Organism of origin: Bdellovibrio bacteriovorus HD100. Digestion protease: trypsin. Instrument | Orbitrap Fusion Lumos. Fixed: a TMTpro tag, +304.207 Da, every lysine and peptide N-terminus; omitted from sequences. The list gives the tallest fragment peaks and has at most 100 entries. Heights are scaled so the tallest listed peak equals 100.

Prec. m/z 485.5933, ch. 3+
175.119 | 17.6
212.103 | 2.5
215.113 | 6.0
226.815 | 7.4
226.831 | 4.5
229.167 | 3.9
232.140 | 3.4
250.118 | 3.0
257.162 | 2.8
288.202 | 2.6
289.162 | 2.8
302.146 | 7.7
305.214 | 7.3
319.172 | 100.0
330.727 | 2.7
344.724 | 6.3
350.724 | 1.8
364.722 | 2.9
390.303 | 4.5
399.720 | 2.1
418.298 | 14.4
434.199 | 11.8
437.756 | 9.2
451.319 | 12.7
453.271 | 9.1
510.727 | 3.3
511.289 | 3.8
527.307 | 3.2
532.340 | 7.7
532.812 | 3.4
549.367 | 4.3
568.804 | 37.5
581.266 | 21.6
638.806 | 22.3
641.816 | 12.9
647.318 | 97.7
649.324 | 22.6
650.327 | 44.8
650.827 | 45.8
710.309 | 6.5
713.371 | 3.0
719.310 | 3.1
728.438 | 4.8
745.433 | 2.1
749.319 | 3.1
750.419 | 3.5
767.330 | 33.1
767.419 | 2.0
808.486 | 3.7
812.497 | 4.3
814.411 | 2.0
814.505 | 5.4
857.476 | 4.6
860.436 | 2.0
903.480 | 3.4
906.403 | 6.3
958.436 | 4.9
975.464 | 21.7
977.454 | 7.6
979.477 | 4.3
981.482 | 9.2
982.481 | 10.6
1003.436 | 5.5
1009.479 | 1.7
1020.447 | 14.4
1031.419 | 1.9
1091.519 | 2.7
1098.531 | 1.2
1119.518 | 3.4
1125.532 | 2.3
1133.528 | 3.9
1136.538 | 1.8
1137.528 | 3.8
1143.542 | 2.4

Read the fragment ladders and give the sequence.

The 3+ precursor at m/z 485.5933 corresponds to a neutral mass of 1453.758 Da.

y ions read from the C-terminal end; the starting point is water plus a proton (19.018):
y1 175.119: +156.101 = R
y2 232.140: +57.021 = G
y3 319.172: +87.032 = S
y4 434.199: +115.027 = D
y5 581.266: +147.067 = F
y6 710.309: +129.043 = E
y7 767.330: +57.021 = G
Whole peptide (MH+) minus the last y ion: 687.44 = a gap, not read here

b series, N-terminal end first, starting from the mass of a proton (1.007):
b1 418.298: +417.291 = L/I with the terminal +304.21
b2 532.340: +114.042 = N

Given the precursor mass, the b ion at 532.340 and the y ion at 767.330 break bonds that are 156.10 apart: R

This spectrum was matched to LNRGEFDSGR, which has a computed mass of 1453.760 Da. Caveat: nothing in these steps tells L from I.

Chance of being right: 99%
Ions assigned: {"y3": 319.172, "b7++": 568.804, "y7": 767.330, "y5": 581.266, "y1": 175.119, "y9-NH3": 1020.447, "b1": 418.298, "y4": 434.199, "b5++": 437.756, "y3-NH3": 302.146, "b2": 532.340, "whole tag": 305.214, "y6": 710.309, "y8-NH3": 906.403, "b3++": 344.724, "y2-NH3": 215.113, "b4-NH3": 728.438, "b5-NH3": 857.476, "a1": 390.303, "b6++": 511.289, "y2": 232.140, "y9-NH3++": 510.727, "y7-H2O": 749.319, "b4-NH3++": 364.722}